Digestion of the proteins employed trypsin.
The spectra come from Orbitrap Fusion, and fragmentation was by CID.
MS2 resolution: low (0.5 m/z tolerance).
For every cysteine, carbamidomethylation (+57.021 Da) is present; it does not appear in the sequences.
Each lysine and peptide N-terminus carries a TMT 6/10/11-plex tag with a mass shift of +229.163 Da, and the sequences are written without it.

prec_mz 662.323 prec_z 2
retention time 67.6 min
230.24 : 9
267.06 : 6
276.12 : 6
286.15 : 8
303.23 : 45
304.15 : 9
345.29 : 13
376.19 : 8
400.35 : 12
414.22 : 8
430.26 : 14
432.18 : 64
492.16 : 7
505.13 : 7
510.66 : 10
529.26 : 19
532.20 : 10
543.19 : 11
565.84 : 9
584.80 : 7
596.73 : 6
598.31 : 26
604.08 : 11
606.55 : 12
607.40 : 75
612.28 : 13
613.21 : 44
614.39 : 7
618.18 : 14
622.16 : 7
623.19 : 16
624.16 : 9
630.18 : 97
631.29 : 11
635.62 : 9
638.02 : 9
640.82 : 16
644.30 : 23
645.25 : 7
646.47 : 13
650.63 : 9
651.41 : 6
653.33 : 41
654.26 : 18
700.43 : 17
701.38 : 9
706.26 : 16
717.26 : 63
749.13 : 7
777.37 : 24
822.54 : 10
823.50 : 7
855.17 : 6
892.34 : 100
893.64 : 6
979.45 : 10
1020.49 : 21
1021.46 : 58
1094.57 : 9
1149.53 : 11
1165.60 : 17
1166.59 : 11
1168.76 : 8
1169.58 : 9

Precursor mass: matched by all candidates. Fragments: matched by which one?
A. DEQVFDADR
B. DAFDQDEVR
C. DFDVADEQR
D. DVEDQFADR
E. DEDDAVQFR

Candidate C, DFDVADEQR.

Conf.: 0.99
Fragment ions: 286.15 (y2-17), 303.23 (y2), 345.29 (b1), 414.22 (y3-18), 432.18 (y3), 492.16 (b2), 529.26 (y4-18), 607.40 (b3), 618.18 (y5), 653.33 (parent-18(2+)), 706.26 (b4), 717.26 (y6), 777.37 (b5), 892.34 (b6), 979.45 (y8), 1021.46 (b7), 1149.53 (b8)